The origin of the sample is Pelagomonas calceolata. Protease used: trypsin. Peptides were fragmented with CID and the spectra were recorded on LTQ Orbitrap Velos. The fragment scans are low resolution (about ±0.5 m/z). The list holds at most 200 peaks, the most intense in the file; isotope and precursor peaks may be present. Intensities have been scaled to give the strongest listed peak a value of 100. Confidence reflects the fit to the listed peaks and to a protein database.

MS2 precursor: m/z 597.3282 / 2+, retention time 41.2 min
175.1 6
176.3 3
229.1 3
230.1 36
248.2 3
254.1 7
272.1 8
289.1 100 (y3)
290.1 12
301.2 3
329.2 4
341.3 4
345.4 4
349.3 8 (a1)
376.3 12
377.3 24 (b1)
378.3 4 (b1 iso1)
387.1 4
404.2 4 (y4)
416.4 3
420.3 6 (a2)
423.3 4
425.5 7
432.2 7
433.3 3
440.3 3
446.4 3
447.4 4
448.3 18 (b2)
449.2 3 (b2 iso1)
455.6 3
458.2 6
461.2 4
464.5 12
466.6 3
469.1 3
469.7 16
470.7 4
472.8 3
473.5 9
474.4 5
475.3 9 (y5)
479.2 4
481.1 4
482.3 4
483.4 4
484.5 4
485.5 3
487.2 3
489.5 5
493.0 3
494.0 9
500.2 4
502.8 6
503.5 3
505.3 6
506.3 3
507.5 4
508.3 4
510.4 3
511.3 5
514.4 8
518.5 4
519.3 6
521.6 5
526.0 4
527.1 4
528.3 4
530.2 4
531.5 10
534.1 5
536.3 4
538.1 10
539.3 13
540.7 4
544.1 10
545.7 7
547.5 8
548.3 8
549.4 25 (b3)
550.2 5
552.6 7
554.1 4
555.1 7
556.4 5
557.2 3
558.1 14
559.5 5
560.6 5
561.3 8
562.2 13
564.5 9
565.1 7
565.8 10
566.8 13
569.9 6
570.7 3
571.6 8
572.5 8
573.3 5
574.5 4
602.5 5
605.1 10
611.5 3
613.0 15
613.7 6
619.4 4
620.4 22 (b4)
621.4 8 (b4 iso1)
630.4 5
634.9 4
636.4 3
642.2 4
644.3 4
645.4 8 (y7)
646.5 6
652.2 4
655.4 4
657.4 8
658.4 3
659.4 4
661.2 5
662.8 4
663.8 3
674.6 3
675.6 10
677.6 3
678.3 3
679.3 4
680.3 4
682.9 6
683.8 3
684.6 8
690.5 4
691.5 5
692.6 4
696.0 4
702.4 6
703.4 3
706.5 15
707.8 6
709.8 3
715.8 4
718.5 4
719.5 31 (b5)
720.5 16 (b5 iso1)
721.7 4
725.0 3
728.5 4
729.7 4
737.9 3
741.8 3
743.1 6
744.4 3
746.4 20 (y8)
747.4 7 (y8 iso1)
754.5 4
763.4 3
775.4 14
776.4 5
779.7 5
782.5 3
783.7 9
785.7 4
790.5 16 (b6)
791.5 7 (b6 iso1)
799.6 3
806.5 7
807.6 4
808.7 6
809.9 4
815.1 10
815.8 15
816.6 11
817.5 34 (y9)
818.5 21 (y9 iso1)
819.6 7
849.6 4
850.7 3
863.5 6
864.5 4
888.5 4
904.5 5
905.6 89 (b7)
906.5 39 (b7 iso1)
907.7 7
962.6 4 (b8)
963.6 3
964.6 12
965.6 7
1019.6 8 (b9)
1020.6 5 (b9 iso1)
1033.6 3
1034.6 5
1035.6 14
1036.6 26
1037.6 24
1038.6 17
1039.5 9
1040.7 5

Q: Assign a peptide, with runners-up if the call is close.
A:
* [+229.1629]-FATAVADGGR (prob. 0.99)

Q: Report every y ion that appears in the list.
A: y3, y4, y5, y7, y8 and y9.

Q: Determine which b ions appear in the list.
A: b1, b2, b3, b4, b5, b6, b7, b8 and b9.